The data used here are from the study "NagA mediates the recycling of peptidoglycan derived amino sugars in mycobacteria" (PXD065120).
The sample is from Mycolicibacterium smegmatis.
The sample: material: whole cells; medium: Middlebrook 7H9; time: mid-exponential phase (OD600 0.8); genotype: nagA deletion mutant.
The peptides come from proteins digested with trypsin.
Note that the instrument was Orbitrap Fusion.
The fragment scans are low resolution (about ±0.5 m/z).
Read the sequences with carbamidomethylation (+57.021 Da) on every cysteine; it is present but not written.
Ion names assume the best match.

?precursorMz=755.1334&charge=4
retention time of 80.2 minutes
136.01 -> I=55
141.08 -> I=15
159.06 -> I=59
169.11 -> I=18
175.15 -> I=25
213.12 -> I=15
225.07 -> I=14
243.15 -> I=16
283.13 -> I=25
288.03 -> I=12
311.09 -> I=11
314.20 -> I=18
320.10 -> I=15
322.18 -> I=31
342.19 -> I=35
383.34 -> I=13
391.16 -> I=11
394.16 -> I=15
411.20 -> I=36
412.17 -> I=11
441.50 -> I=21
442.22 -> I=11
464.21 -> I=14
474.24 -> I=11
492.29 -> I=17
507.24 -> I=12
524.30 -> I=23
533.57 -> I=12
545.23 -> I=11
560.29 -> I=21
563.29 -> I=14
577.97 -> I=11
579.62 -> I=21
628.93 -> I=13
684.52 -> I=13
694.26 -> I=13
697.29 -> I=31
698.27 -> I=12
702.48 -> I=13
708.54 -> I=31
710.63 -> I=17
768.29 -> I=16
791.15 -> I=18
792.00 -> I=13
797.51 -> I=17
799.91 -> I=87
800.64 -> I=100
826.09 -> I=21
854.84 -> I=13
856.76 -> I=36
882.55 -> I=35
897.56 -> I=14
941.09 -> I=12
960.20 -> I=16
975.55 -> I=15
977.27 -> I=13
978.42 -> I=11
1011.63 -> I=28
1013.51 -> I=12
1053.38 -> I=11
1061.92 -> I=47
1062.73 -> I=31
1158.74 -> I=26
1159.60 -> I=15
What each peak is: 175.15 = y(1) | 560.29 = y(5) | 697.29 = y(6) | 768.29 = y(7) | 882.55 = y(8) | 1011.63 = y(9) | 1158.74 = y(10) | 799.91 = y(14)²⁺ | 856.76 = y(15)²⁺ | 1013.51 = y(18)²⁺ | 1061.92 = y(19)²⁺ | 159.06 = b(2) | 322.18 = b(3) | 492.29 = b(5) | 563.29 = b(6) | 797.51 = b(8) | 141.08 = b(2)-H2O | 474.24 = b(5)-H2O | 545.23 = b(6)-H2O | 975.55 = b(10)-H2O | 710.63 = b(14)²⁺ or b(7) | 136.01 = Y immonium | 698.27 = y(6) 13C | 1159.60 = y(10) 13C
Peptide call: TGYVAAFSVPANQLPDEVFENAHSGIKR
ID confidence: near certain, 99%
PTMs: none | Elemental formula: C135H205N37O42 | Precursor error: +0.1 ppm | Share of listed intensity explained: 47% | Bonds covered: 16 of 27 | Neutral mass: 3016.504 Da | Stretches of unproven order: T1-G2, V4-A5, F7-S8, A11-Q13, P15-V18, S24-K27